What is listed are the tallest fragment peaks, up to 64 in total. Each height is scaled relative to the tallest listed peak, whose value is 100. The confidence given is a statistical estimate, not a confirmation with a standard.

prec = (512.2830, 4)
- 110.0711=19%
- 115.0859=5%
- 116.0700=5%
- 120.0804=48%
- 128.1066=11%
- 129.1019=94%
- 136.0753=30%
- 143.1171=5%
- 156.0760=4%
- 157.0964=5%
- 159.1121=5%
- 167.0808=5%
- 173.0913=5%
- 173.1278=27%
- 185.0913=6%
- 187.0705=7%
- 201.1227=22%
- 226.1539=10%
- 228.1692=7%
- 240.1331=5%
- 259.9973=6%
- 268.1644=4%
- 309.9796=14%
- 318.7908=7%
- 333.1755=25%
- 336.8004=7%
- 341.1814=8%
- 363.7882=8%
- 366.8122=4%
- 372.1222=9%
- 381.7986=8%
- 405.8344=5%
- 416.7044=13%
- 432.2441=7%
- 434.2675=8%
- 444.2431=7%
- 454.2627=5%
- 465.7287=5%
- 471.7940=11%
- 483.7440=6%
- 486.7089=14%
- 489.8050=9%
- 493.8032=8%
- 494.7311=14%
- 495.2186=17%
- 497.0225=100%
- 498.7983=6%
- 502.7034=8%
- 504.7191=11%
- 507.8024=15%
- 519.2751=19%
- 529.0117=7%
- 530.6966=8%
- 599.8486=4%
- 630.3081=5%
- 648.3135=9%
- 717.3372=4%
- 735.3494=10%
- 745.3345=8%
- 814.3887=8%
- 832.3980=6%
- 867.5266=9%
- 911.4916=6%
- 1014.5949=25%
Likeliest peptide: VTPKDIKLTAFPSESVKEG 90%
Mods: none
Formula: C92H152N22O30
Calculated mass: 2045.1045 Da
Mass error: -0.8 ppm
Share of listed intensity explained: 29%
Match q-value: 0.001
Protein match: Vascular cell adhesion protein 1 (VCAM1, P19320)
Neutral mass: 2045.103 Da
Fragment ions: 333.1755 (y3), 432.2441 (y4), 519.2751 (y5), 648.3135 (y6), 735.3494 (y7), 832.3980 (y8), 416.7044 (y8^2), 201.1227 (b2), 187.0705 (y2-18), 630.3081 (y6-18), 717.3372 (y7-18), 814.3887 (y8-18), 489.8050 (b9-18^2), 173.1278 (a2), 341.1814 (internal-PKD), 444.2431 (internal-ESVK), 454.2627 (internal-PKDI), 120.0804 (imm. F)

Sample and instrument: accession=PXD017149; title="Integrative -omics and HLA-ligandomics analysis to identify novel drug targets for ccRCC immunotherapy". Source species: Homo sapiens. The workflow contained no protease digestion step. Measured on LTQ Orbitrap (HCD).